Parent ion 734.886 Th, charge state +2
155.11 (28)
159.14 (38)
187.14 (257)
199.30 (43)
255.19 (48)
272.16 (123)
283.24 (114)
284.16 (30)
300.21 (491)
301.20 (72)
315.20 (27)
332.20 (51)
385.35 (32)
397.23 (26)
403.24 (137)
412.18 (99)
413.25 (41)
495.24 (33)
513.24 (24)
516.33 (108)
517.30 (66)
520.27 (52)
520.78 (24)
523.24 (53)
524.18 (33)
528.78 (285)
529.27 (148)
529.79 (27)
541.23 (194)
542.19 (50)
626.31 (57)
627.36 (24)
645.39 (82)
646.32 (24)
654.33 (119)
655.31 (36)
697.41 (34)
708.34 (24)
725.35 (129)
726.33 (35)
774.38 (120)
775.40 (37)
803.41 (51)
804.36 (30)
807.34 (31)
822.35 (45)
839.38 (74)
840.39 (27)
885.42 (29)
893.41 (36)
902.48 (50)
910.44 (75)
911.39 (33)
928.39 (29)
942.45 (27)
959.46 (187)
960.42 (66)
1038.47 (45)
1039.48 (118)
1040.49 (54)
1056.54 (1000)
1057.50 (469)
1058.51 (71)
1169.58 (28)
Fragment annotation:
* 332.20 = y3 +NAK
* 403.24 = y4 +A
* 516.33 = y5 +I
* 645.39 = y6 +E
* 774.38 = y7 +E
* 902.48 = y8 +Q
* 959.46 = y9 +G
* 1056.54 = y10 +P
* 528.78 = y10^2
* 1169.58 = y11 +I
* 187.14 = b2 +GE
* 300.21 = b3 +I
* 413.25 = b4 +I
* 315.20 = y3-17
* 885.42 = y8-17
* 942.45 = y9-17
* 1039.48 = y10-17
* 807.34 = b8-17
* 159.14 = a2
* 272.16 = a3
* 646.32 = y6 13C
* 775.40 = y7 13C
* 960.42 = y9 13C
* 1040.49 = y10-17 13C
* 1057.50 = y10 13C
Peptide call: GEIIPGQEEIANAK
Match confidence: very high
Modified residues: none
Monoisotopic mass: 1467.7569 Da
Explained intensity: 64%
Bond coverage: 10 of 13
Protein match: Small ribosomal subunit protein uS3 (rpsC, Q110B3)
Location: 207-220
Order not shown by the fragments: G1-E2, N12-K14

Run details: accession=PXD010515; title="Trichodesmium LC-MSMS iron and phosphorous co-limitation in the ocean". The sample was taken from Trichodesmium erythraeum IMS101. The proteins had been digested by trypsin. Spectrometer: Orbitrap Fusion. Expect fragment mass errors of up to 0.5 m/z.